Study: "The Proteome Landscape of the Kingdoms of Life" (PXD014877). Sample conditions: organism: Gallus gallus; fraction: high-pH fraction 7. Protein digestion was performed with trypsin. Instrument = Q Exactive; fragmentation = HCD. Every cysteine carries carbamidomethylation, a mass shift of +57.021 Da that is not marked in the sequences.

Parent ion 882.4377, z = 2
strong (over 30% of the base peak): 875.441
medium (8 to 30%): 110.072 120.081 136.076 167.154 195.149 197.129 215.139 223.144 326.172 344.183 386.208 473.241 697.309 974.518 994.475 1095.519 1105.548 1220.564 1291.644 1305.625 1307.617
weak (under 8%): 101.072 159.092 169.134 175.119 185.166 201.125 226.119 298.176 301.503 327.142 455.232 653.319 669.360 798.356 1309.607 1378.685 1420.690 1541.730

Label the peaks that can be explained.
| m/z | ion |
|---|---|
| 175.119 | y1 +R |
| 875.441 | y8 |
| 974.518 | y9 +V |
| 1105.548 | y10 +M |
| 1220.564 | y11 +D |
| 1307.617 | y12 +S |
| 1420.690 | y13 +L |
| 215.139 | b2 +IT |
| 344.183 | b3 +E |
| 197.129 | b2-H2O |
| 326.172 | b3-H2O |
| 201.125 | internal-LS |
| 298.176 | internal-VPT |

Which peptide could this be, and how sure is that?
1) ITELSDMVPTCSALAR 0.99

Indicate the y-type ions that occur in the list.
y1, y8, y9, y10, y11, y12 and y13.

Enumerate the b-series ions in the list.
b2 and b3.